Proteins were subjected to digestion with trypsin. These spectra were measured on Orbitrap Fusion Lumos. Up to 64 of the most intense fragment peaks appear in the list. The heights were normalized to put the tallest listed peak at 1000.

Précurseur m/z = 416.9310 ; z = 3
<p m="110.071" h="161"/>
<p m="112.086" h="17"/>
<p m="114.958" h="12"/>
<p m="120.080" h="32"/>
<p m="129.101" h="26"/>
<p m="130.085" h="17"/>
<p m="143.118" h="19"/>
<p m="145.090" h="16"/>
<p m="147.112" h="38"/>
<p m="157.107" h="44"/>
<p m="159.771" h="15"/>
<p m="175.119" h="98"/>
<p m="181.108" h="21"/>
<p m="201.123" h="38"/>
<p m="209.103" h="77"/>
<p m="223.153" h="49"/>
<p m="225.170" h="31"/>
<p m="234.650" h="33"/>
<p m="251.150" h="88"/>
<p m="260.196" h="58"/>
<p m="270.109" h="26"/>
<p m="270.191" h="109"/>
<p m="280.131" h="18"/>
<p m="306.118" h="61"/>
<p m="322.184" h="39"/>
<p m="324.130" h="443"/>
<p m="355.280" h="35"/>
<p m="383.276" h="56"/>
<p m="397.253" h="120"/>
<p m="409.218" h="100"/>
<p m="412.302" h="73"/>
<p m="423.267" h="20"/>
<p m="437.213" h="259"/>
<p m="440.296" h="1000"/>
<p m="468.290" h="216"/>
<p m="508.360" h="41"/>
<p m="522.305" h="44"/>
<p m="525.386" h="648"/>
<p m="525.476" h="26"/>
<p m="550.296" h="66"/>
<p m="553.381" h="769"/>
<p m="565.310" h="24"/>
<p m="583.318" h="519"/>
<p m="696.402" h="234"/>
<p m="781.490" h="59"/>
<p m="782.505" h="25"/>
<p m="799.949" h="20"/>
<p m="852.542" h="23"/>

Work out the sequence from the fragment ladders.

The precursor ion (m/z 416.9310, charge 3+) has a neutral mass of 1247.771 Da.

y ladder as read from the C-terminus, with water plus a proton (19.018) as the base:
y1 147.112: +128.094 = K
y2 260.196: +113.084 = L/I
y3 397.253: +137.057 = H
y4 468.290: +71.037 = A
y5 583.318: +115.028 = D
y6 696.402: +113.084 = L/I
From the final y ion to the full peptide (MH+): 552.38 = a gap that this step does not resolve

b ions, from the N-terminus, starting at a proton (1.007):
b2 270.191: +269.184 = possibly L/I + R (order not shown)
b3 383.276: +113.085 = L/I
b4 440.296: +57.020 = G
b5 553.381: +113.085 = L/I
b7 781.490: +228.109 = possibly D + L/I, or E + V, or M + P (order not shown)

That gives (269.184 Da)LGLLDAHLK; these steps do not settle the rest. L is written for L/I.

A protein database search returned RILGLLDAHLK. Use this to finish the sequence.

269.184 Da is RI, whose residues add up to 269.185.
Total: 1247.771 Da calculated, 1247.771 Da from the precursor.

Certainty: 99%
Annotation: 147.112 is y1; 260.196 is y2; 397.253 is y3; 468.290 is y4; 234.650 is y4²⁺; 583.318 is y5; 696.402 is y6; 270.191 is b2; 383.276 is b3; 440.296 is b4; 553.381 is b5; 781.490 is b7; 129.101 is y1-H2O; 130.085 is y1-NH3; 565.310 is y5-H2O; 423.267 is b4-NH3; 355.280 is a3; 412.302 is a4; 525.386 is a5; 181.108 is int(AH-CO); 209.103 is int(AH); 223.153 is int(HL-CO); 251.150 is int(HL); 322.184 is int(AHL); 324.130 is int(DAH); 437.213 is int(LDAH); 110.071 is imm H; 112.086 is imm R-NH3